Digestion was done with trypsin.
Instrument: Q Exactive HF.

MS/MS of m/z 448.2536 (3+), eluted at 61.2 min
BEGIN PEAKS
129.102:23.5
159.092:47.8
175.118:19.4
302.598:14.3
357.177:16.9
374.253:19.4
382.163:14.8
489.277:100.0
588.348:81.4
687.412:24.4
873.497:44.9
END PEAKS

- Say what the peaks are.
  175.118 = y1, 374.253 = y3, 489.277 = y4, 588.348 = y5, 687.412 = y6, 873.497 = y7, 357.177 = b4, 159.092 = imm. W

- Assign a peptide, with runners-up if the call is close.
  - TPSAIWVVDAKR, probability 99%

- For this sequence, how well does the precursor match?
  The deviation from the calculated m/z of 448.2541 is -1.1 ppm.

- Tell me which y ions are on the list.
  y1, y3, y4, y5, y6 and y7.